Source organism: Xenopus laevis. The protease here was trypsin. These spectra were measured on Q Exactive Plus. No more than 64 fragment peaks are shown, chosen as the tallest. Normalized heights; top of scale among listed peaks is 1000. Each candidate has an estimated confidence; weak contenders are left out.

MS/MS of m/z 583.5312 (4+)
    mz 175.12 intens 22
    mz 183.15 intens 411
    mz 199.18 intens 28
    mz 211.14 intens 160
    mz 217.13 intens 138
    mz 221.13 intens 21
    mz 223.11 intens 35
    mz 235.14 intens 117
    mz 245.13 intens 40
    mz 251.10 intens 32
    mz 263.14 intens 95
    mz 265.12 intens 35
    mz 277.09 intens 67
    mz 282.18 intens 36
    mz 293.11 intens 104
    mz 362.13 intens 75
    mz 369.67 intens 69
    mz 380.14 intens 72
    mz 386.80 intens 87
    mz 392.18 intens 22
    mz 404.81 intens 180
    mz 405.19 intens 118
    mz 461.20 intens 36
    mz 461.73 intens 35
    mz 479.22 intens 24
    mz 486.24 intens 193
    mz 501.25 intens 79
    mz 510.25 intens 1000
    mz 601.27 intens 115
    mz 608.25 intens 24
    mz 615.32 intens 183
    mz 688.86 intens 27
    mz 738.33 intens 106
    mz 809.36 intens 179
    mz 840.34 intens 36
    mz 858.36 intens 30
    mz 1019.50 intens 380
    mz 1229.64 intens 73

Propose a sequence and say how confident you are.
VYESYESPFPIPLAHDHSSR
Chance of being right: 99%

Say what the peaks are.
510.25 y9++; 183.15 PI-CO internal; 1019.50 y9; 486.24 y4; 615.32 y11++; 809.36 y7; 211.14 PI internal; 405.19 y7++; 235.14 a2; 601.27 y5; 738.33 y6; 293.11 YE internal; 263.14 b2; 501.25 y9-H2O++; 362.13 YES-H2O internal; 1229.64 y11; 380.14 YES internal; 369.67 y6++; 245.13 b2-H2O; 840.34 b7-H2O; 461.20 b4-H2O; 282.18 PLA internal; 265.12 YE-CO internal; 461.73 y8++; 223.11 SY-CO internal; 251.10 SY internal; 688.86 y12++; 479.22 b4; 175.12 y1; 392.18 b3

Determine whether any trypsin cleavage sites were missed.
No site was missed.

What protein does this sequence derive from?
tRNA-splicing endonuclease subunit Sen2 (tsen2.L, Q6GPB4), residues 15 to 34.